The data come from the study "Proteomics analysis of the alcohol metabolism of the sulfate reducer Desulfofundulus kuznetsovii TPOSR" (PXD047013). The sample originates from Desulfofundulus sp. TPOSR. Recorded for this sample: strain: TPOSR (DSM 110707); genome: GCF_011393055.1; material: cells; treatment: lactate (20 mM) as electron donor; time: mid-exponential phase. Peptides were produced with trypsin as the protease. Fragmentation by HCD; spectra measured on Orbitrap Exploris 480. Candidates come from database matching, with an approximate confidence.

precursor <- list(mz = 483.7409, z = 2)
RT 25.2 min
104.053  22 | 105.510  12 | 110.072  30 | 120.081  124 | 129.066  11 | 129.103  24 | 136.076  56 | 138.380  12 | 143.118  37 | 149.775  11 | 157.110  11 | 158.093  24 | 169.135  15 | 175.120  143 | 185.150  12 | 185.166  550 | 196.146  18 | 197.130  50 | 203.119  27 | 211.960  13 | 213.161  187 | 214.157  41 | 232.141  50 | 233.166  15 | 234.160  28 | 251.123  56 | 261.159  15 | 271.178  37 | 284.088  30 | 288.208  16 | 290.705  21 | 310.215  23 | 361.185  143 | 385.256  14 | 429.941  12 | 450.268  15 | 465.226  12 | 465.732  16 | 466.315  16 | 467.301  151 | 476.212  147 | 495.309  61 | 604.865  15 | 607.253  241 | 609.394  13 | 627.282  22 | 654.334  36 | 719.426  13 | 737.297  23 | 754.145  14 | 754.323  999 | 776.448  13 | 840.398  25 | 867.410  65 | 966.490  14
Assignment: VIFMDEGR
Posterior probability: 95%
Modified residues: none; Calculated monoisotopic mass: 965.4641 Da; Precursor mass error: +3.3 ppm; Share of listed intensity explained: 73%; Cleavages seen: 7 of 7; Measured neutral mass: 965.467 Da; Order not shown by the fragments: none
Fragment matches:
ion	m/z
imm(M)	104.053
imm(F)	120.081
y1-H2O	157.110
y1-NH3	158.093
y1	175.120
a2	185.166
b2	213.161
y2	232.141
internal IF-CO	233.166
internal IF	261.159
y3	361.185
y4	476.212
y5	607.253
y6-NH3	737.297
y6	754.323
y7	867.410